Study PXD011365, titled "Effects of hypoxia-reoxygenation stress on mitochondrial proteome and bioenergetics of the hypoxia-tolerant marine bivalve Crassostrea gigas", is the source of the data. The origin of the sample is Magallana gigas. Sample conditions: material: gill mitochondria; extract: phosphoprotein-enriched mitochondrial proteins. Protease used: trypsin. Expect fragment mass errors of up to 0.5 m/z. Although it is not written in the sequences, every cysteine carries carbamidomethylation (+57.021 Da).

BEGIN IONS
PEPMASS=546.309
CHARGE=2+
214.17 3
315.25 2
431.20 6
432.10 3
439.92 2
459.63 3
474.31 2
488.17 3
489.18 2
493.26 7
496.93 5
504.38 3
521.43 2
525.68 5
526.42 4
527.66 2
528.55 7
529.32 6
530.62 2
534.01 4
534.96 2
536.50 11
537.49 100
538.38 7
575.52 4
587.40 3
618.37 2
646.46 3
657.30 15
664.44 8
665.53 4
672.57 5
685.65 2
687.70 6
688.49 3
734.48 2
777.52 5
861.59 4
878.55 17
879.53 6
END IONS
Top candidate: VNTLQELFK
How sure: 0.99
Close rivals: none
Mods: none
Formula: C50H82N12O15
Share of listed intensity explained: 57%
Bonds covered: 4 of 8
Order taken from the database: V1-N2, E6-K9
Fragment annotation:
y4 536.50
y5 664.44
y6 777.52
y7 878.55
b2 214.17
b3 315.25
y5-H2O 646.46
y7-NH3 861.59
prec-H2O^2+ 537.49
y5 13C 665.53
y7 13C 879.53